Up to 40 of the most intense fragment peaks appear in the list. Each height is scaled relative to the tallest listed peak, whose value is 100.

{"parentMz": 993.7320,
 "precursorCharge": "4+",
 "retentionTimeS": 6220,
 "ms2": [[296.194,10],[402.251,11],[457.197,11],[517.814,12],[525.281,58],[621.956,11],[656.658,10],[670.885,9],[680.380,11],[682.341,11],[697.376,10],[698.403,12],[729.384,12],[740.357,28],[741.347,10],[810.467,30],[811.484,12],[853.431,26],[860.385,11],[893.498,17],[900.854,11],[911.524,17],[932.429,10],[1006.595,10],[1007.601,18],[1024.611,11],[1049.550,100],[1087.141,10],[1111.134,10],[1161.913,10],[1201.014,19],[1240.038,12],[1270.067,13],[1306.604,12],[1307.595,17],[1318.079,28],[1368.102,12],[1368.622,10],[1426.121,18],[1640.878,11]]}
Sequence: EGGVQLLLTIVDTPGFGDAVDNSNC(+71.04)WQPVIDYIDSK + a sodium ion in place of a proton (+21.982 Da) (site open) (confidence 0.40); other (confidence 0.60)
Neutral mass: 3970.899 Da
Fragment matches:
| m/z | ion |
|---|---|
| 740.357 | y6 |
| 853.431 | y7 |
| 1049.550 | y9 |
| 525.281 | y9^2 |
| 682.341 | y11^2 |
| 1240.038 | y21^2 |
| 697.376 | b7 |
| 810.467 | b8 |
| 911.524 | b9 |
| 1024.611 | b10 |
| 1640.878 | b16 |
| 893.498 | b9-18 |
| 1006.595 | b10-18 |

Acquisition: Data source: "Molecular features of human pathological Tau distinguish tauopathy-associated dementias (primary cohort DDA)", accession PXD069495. Organism of origin: Homo sapiens. Conditions of this sample: material: cerebral cortex; clinical group: Alzheimer disease; extract: sarkosyl-insoluble fraction. Proteins were cut into peptides with trypsin. These spectra were measured on timsTOF Pro.